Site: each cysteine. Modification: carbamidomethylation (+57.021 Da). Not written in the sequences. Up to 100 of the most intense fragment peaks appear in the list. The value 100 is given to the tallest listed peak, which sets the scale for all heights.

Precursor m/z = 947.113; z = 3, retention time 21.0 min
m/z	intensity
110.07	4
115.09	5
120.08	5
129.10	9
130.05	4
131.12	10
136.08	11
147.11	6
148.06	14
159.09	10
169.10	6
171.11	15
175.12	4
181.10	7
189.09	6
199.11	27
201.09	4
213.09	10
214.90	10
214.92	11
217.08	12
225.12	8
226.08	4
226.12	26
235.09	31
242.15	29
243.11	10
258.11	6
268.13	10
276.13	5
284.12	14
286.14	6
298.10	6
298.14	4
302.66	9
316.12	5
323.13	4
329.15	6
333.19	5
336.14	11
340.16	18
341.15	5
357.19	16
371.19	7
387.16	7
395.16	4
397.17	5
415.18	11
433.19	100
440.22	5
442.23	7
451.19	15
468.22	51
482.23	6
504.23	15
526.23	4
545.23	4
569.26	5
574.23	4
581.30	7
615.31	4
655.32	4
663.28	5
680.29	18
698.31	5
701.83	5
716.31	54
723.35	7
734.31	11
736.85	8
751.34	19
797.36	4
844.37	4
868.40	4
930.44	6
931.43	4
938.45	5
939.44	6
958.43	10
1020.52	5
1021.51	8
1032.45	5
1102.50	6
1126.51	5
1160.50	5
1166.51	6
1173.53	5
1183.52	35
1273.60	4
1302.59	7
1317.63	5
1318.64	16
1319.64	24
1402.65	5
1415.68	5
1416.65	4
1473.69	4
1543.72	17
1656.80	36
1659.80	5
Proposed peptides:
* LQEAYSEHPAFQAALPQNQPDAPTSE, 0.99
PTMs: none | Theoretical neutral mass: 2838.3097 Da | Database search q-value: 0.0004 | Residues whose order the peaks leave open: L1-Q2, Y5-H8, P9-A10, F11-A13, P16-N18, P20-D21
Peak identities: imm H (110.07), imm F (120.08), y1-H2O (130.05), imm Y (136.08), y1 (148.06), internal-PA (169.10), internal-PT-CO (171.11), internal-PT-H2O (181.10), internal-TS (189.09), internal-PT (199.11), internal-EA (201.09), internal-PD (213.09), y2-H2O (217.08), b2-NH3 (225.12), internal-PQ (226.12), y2 (235.09), b2 (242.15), internal-QN (243.11), internal-QE (258.11), internal-PTS-H2O (268.13), internal-FQ (276.13), internal-PDA (284.12), internal-PTS (286.14), internal-QEA (329.15), y3 (336.14), internal-PQN (340.16), internal-QPD (341.15), b3 (371.19), y4-H2O (415.18), y4 (433.19), b4 (442.23), internal-SEHP (451.19), internal-PQNQ (468.22), y5 (504.23), internal-PQNQPD (680.29), y7-H2O (698.31), y7 (716.31), b13++ (736.85), y8 (844.37), b8 (958.43), b10 (1126.51), y11 (1183.52), b14 (1543.72), b15 (1656.80)

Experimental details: Species of origin: Brachypodium distachyon. Sample conditions: material: leaf; health: healthy; extract: co-immunoprecipitation eluate, in-gel trypsin digest. The proteins were cleaved with trypsin. Mass spectrometer: Q Exactive HF. Fragmentation method: HCD.